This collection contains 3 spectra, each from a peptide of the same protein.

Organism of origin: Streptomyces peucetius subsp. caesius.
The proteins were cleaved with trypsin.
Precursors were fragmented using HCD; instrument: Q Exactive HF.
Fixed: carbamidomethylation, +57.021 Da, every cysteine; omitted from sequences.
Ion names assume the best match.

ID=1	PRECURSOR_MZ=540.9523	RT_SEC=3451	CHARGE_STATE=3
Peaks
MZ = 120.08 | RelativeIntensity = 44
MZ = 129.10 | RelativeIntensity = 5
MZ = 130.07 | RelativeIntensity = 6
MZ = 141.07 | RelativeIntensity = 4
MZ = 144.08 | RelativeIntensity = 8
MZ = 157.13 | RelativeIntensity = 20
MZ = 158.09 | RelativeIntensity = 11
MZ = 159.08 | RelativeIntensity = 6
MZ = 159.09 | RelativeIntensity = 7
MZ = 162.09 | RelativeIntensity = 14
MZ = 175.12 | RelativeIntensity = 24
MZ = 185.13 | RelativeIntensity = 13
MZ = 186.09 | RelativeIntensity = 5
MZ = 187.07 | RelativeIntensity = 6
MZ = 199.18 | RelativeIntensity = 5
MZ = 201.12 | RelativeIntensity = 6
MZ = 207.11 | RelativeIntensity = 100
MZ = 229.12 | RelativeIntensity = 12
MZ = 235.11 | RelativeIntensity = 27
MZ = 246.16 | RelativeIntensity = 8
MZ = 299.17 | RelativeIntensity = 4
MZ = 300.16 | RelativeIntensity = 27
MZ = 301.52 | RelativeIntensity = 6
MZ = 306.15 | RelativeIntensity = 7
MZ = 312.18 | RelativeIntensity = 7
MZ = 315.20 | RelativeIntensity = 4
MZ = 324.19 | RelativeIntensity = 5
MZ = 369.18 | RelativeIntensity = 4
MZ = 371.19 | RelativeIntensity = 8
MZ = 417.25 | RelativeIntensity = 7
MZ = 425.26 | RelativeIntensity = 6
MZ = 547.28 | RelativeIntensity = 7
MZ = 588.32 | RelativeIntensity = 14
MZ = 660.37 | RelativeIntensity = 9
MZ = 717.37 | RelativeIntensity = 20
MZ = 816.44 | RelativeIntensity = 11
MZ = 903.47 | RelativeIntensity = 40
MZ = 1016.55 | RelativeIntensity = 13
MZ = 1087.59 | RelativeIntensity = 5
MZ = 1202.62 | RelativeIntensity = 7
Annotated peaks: a2+ = 207.11; imm F = 120.08; y7+ = 903.47; b2+ = 235.11; ALD internal = 300.16; y1+ = 175.12; y5+ = 717.37; AL-CO internal = 157.13; y4+ = 588.32; AL internal = 185.13; y8+ = 1016.55; LD internal = 229.12; y6+ = 816.44; y1-NH3+ = 158.09; ALDA internal = 371.19; y2+ = 312.18; y10+ = 1202.62; b3+ = 306.15; DA internal = 187.07; LS internal = 201.12; y3+ = 425.26; DA-CO internal = 159.08; y9+ = 1087.59
Possible identities:
  SFALDALSVEYLHR: 99%

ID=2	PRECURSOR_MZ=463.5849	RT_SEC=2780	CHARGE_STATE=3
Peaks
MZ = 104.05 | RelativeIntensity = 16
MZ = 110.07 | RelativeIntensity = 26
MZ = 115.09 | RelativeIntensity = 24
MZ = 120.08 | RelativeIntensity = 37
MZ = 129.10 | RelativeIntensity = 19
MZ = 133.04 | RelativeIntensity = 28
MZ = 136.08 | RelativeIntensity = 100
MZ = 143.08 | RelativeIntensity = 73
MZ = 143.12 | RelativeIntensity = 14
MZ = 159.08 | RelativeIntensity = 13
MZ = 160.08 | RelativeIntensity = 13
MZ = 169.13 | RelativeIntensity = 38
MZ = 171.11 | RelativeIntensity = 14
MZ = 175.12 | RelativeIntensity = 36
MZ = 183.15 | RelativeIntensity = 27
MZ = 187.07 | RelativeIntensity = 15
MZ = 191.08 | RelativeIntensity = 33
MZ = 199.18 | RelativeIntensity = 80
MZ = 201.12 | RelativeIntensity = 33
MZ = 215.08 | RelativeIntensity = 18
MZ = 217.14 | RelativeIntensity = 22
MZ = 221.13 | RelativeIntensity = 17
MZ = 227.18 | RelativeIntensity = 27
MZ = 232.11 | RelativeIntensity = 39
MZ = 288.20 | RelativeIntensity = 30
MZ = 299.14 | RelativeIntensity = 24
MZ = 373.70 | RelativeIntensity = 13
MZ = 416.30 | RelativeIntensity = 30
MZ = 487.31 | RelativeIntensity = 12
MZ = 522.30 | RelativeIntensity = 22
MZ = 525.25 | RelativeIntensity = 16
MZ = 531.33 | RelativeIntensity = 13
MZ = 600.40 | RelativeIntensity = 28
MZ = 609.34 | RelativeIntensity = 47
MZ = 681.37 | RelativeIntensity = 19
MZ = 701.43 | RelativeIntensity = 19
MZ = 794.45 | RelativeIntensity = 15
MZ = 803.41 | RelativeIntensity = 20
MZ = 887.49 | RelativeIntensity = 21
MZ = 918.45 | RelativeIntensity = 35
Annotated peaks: imm Y = 136.08; a2+ = 199.18; y5+ = 609.34; y1+ = 175.12; y8+ = 918.45; b2+ = 227.18; imm H = 110.07; y4+ = 522.30; y7+ = 803.41; y9++ = 525.25; imm M = 104.05; y6++ = 373.70
Possible identities:
  LLLMDGHSLAYR: 99%

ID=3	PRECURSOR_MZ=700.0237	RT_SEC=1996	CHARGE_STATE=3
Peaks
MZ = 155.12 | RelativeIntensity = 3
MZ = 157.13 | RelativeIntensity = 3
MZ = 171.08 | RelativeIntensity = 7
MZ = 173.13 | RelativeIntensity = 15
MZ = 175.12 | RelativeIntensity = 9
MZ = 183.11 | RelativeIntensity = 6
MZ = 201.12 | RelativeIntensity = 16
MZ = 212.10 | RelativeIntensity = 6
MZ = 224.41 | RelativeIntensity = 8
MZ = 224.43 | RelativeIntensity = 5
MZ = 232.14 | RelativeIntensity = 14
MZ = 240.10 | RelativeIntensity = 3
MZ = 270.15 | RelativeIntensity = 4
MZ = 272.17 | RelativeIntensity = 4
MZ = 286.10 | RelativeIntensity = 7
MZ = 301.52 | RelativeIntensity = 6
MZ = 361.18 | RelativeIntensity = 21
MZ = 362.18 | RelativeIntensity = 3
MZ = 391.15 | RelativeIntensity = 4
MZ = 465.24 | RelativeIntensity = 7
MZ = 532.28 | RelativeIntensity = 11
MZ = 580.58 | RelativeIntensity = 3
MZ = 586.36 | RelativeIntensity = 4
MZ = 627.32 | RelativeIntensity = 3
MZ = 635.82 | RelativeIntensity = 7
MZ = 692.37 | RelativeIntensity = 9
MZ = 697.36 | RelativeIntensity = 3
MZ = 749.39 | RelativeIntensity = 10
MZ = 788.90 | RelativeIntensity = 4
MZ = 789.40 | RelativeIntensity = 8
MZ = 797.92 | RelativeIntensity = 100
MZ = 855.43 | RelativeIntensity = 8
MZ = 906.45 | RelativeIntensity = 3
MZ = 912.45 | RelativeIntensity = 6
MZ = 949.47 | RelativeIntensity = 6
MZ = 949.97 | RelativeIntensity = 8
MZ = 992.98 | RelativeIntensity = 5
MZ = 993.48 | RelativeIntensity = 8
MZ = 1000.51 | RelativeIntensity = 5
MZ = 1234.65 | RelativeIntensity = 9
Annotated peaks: y14++ = 797.92; y3+ = 361.18; b2+ = 201.12; a2+ = 173.13; y2+ = 232.14; y13++ = 749.39; y12++ = 692.37; y1+ = 175.12; y14-NH3++ = 789.40; y15++ = 855.43; y17++ iso1 = 949.97; y18++ iso1 = 993.48; y11++ = 635.82; y8++ = 465.24; y8-NH3+ = 912.45; y17++ = 949.47; b2-H2O+ = 183.11; PN internal = 212.10; y18++ = 992.98; b3-H2O+ = 270.15; y14-H2O++ = 788.90; y11-NH3++ = 627.32
Possible identities:
  LSSTDPNLQNVPVRTDEGR: 99%

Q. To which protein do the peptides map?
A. DNA polymerase I (polA, A0ABY6I3S5).

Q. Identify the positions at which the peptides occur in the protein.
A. LLLMDGHSLAYR (16-27), SFALDALSVEYLHR (435-448), LSSTDPNLQNVPVRTDEGR (641-659).

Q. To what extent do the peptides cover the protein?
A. Sequence coverage: 45/902 residues, 5%.